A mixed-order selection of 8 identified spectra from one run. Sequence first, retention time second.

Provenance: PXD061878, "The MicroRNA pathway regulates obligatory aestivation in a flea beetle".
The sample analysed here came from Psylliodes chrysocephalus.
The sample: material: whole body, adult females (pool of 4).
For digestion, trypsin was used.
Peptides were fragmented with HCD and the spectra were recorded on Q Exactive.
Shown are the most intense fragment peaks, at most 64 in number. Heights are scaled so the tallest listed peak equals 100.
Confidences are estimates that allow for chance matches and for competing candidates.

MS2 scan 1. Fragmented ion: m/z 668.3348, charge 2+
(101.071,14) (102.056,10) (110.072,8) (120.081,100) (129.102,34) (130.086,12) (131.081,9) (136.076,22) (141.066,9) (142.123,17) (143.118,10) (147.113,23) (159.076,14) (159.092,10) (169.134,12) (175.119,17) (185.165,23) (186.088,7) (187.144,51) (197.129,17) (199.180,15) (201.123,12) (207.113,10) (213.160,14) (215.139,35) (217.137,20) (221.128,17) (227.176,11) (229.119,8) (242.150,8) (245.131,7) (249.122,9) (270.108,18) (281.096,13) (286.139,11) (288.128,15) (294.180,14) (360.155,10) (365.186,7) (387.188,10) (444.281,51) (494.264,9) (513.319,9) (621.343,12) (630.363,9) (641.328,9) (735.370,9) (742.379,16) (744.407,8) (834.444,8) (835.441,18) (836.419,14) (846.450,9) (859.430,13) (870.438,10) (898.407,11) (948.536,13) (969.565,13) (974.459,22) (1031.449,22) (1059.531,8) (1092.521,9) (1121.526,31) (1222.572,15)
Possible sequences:
* ITFDDNWPSIK: near certain, 99%
Peaks accounted for:
m/z 147.113: y1
m/z 444.281: y4
m/z 630.363: y5
m/z 744.407: y6
m/z 859.430: y7
m/z 974.459: y8
m/z 1121.526: y9
m/z 1222.572: y10
m/z 215.139: b2
m/z 129.102: y1-H2O
m/z 130.086: y1-NH3
m/z 197.129: b2-H2O
m/z 187.144: a2
m/z 120.081: imm F
m/z 159.092: imm W
Recorded at 55.7 min

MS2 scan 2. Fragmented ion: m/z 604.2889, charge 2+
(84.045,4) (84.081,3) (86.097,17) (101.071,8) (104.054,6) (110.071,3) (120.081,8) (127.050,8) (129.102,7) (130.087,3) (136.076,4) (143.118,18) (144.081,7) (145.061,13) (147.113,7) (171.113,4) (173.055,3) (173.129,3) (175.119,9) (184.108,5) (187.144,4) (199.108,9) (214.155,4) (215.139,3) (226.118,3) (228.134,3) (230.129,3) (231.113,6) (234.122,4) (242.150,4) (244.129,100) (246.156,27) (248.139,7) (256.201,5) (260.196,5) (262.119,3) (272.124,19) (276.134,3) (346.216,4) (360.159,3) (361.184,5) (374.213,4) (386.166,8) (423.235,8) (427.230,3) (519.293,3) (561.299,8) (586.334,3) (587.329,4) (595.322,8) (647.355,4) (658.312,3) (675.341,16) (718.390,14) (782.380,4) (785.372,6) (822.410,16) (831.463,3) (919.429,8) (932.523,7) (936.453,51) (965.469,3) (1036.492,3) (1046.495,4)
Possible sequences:
* (+57.02)-DVNFNSLDAR: very likely, 85%
* another sequence or form: long shot, 15%
Peaks accounted for:
m/z 175.119: y1
m/z 246.156: y2
m/z 361.184: y3
m/z 561.299: y5
m/z 675.341: y6
m/z 822.410: y7
m/z 936.453: y8
m/z 173.055: b1
m/z 272.124: b2
m/z 386.166: b3
m/z 658.312: y6-NH3
m/z 919.429: y8-NH3
m/z 145.061: a1
m/z 244.129: a2
m/z 234.122: internal NF-CO
m/z 262.119: internal NF
m/z 86.097: imm L/I
m/z 120.081: imm F
Recorded at 41.5 min

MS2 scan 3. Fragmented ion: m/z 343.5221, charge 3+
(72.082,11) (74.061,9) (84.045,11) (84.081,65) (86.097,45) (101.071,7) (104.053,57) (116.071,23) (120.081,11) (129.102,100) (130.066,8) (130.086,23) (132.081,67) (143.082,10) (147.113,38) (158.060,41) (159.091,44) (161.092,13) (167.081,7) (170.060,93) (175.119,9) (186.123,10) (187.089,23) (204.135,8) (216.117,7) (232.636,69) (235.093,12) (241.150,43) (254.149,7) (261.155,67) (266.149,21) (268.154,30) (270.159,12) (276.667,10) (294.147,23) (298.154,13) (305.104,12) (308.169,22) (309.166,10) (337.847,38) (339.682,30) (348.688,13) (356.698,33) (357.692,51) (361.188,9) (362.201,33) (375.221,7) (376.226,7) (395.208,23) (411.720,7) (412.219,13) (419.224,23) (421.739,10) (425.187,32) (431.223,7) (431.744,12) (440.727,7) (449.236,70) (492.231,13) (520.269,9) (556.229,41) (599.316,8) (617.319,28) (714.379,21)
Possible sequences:
* WKPPASTGGK: near certain, 99%
Peaks accounted for:
m/z 147.113: y1
m/z 74.061: y1^2
m/z 204.135: y2
m/z 261.155: y3
m/z 362.201: y4
m/z 449.236: y5
m/z 520.269: y6
m/z 617.319: y7
m/z 309.166: y7^2
m/z 714.379: y8
m/z 357.692: y8^2
m/z 421.739: y9^2
m/z 129.102: y1-H2O
m/z 130.086: y1-NH3
m/z 186.123: y2-H2O
m/z 431.223: y5-H2O
m/z 216.117: y5-H2O^2
m/z 599.316: y7-H2O
m/z 348.688: y8-H2O^2
m/z 298.154: b2-NH3
m/z 395.208: b3-NH3
m/z 337.847: prec-NH3^3
m/z 266.149: internal PPA
m/z 84.081: imm K-NH3
m/z 159.091: imm W
Recorded at 15.7 min

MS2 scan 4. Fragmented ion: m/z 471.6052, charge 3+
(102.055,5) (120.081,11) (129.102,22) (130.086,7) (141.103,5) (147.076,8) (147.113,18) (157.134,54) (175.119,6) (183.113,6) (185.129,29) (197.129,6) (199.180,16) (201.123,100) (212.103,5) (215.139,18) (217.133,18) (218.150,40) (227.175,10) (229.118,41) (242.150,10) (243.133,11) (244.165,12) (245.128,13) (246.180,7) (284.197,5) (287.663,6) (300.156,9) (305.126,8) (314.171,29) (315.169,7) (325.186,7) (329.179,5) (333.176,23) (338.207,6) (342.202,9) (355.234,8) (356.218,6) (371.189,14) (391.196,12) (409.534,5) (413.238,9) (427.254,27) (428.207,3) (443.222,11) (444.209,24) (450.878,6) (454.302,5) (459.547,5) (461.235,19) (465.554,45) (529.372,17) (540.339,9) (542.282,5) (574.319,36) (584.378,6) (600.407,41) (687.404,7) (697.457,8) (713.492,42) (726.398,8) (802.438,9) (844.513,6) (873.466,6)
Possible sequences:
* AIEILADIIQN(+0.98)AK: near certain, 99%
Peaks accounted for:
m/z 147.113: y1
m/z 218.150: y2
m/z 333.176: y3
m/z 461.235: y4
m/z 574.319: y5
m/z 287.663: y5^2
m/z 687.404: y6
m/z 873.466: y8
m/z 185.129: b2
m/z 314.171: b3
m/z 427.254: b4
m/z 540.339: b5
m/z 726.398: b7
m/z 129.102: y1-H2O
m/z 130.086: y1-NH3
m/z 201.123: y2-NH3
m/z 443.222: y4-H2O
m/z 444.209: y4-NH3
m/z 157.134: a2
m/z 199.180: internal IL-CO
m/z 215.139: internal IE-CO
m/z 227.175: internal IL
m/z 229.118: internal DI
m/z 242.150: internal IQ
m/z 243.133: internal IE
m/z 300.156: internal LAD
m/z 338.207: internal IEI-H2O
m/z 342.202: internal DII
m/z 355.234: internal IIQ
m/z 356.218: internal IEI
m/z 413.238: internal ILAD
m/z 102.055: imm E
Recorded at 70.6 min

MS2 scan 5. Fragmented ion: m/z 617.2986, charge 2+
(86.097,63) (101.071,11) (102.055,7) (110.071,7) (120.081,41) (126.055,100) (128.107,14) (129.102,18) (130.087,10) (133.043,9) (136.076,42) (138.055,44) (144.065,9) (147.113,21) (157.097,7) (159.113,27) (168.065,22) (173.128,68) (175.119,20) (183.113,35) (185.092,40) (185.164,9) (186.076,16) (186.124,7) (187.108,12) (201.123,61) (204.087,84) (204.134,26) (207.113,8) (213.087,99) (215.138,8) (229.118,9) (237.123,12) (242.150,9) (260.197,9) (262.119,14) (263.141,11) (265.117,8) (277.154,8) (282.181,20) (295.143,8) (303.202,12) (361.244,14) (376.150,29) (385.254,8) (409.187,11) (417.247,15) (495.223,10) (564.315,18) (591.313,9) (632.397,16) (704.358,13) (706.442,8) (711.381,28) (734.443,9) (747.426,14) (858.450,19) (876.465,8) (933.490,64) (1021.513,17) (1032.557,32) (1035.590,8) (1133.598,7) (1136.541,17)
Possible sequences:
* PDYFFFNVGK: near certain, 99%
Peaks accounted for:
m/z 147.113: y1
m/z 204.134: y2
m/z 303.202: y3
m/z 417.247: y4
m/z 564.315: y5
m/z 711.381: y6
m/z 858.450: y7
m/z 1021.513: y8
m/z 1136.541: y9
m/z 213.087: b2
m/z 376.150: b3
m/z 129.102: y1-H2O
m/z 130.087: y1-NH3
m/z 186.124: y2-H2O
m/z 187.108: y2-NH3
m/z 185.092: a2
m/z 409.187: internal FFN
m/z 120.081: imm F
m/z 136.076: imm Y
Recorded at 64.8 min

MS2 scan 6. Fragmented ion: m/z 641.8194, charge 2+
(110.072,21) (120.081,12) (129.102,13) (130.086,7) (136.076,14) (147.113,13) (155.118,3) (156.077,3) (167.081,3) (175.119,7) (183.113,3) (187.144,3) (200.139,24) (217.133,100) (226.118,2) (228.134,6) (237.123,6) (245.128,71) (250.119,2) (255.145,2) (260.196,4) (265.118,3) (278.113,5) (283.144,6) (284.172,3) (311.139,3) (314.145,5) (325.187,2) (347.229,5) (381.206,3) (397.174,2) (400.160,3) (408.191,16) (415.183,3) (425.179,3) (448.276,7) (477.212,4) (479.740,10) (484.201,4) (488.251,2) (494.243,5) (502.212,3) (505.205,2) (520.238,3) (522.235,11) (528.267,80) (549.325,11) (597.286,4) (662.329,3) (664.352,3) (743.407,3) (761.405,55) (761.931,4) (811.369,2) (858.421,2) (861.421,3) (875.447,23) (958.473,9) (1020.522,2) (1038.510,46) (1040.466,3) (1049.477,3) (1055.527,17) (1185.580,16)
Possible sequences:
* PFYNPDTTSIK: near certain, 99%
Peaks accounted for:
m/z 147.113: y1
m/z 260.196: y2
m/z 347.229: y3
m/z 448.276: y4
m/z 549.325: y5
m/z 664.352: y6
m/z 761.405: y7
m/z 381.206: y7^2
m/z 875.447: y8
m/z 1038.510: y9
m/z 1185.580: y10
m/z 245.128: b2
m/z 408.191: b3
m/z 522.235: b4
m/z 129.102: y1-H2O
m/z 130.086: y1-NH3
m/z 858.421: y8-NH3
m/z 505.205: b4-NH3
m/z 217.133: a2
m/z 494.243: a4
m/z 250.119: internal YN-CO
m/z 278.113: internal YN
m/z 283.144: internal FY-CO
m/z 311.139: internal FY
m/z 415.183: internal PDTT
m/z 425.179: internal FYN
m/z 502.212: internal PDTTS
m/z 120.081: imm F
m/z 136.076: imm Y
Recorded at 31.1 min

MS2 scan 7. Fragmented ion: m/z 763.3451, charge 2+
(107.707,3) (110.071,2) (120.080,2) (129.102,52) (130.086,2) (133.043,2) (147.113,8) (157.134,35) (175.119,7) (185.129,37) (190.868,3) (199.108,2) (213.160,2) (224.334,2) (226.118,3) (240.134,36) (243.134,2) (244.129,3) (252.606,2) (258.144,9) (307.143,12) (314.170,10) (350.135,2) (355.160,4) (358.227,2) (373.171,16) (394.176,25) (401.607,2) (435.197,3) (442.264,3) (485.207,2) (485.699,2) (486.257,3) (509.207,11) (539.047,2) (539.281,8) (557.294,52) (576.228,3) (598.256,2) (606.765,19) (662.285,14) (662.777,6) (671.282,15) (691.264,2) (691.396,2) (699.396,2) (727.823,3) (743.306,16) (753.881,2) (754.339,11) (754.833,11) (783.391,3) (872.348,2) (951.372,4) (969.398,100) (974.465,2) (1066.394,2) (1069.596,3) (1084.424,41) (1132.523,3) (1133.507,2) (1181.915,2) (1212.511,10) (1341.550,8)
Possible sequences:
* ALEKDPESFDSC(+57.02)K: near certain, 99%
Peaks accounted for:
m/z 147.113: y1
m/z 307.143: y2
m/z 394.176: y3
m/z 509.207: y4
m/z 743.306: y6
m/z 872.348: y7
m/z 969.398: y8
m/z 485.207: y8^2
m/z 1084.424: y9
m/z 1212.511: y10
m/z 606.765: y10^2
m/z 1341.550: y11
m/z 671.282: y11^2
m/z 727.823: y12^2
m/z 185.129: b2
m/z 314.170: b3
m/z 442.264: b4
m/z 557.294: b5
m/z 783.391: b7
m/z 1132.523: b10
m/z 129.102: y1-H2O
m/z 130.086: y1-NH3
m/z 598.256: y10-NH3^2
m/z 662.285: y11-H2O^2
m/z 662.777: y11-NH3^2
m/z 539.281: b5-H2O
m/z 157.134: a2
m/z 754.339: prec-H2O^2
m/z 754.833: prec-NH3^2
m/z 240.134: internal EK-H2O
m/z 243.134: internal LE
m/z 244.129: internal KD
m/z 258.144: internal EK
m/z 350.135: internal SFD
m/z 355.160: internal EKD-H2O
m/z 373.171: internal EKD
m/z 486.257: internal LEKD
m/z 576.228: internal PESFD
m/z 120.080: imm F
m/z 133.043: imm C(cam)
Recorded at 19.0 min

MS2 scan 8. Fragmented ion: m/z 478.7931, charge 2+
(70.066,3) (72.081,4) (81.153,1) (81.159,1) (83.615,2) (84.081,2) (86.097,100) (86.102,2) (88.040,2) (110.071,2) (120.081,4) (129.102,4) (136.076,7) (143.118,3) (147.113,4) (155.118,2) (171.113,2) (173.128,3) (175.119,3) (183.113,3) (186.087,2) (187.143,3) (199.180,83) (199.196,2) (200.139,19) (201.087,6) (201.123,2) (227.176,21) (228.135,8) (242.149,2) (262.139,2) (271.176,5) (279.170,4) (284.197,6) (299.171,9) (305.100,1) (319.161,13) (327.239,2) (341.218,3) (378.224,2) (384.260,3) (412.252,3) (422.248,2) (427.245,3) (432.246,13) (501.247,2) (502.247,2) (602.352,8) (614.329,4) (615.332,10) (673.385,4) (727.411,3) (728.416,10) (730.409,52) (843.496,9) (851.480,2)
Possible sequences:
* LLGAGIIGDK: near certain, 99%
Peaks accounted for:
m/z 147.113: y1
m/z 262.139: y2
m/z 319.161: y3
m/z 432.246: y4
m/z 602.352: y6
m/z 673.385: y7
m/z 730.409: y8
m/z 843.496: y9
m/z 422.248: y9^2
m/z 227.176: b2
m/z 284.197: b3
m/z 412.252: b5
m/z 129.102: y1-H2O
m/z 199.180: a2
m/z 384.260: a5
m/z 143.118: internal LG-CO
m/z 171.113: internal LG
m/z 186.087: internal GAG
m/z 242.149: internal LGA
m/z 299.171: internal LGAG
m/z 341.218: internal GIIG
m/z 84.081: imm K-NH3
m/z 86.097: imm L/I
m/z 88.040: imm D
Recorded at 38.8 min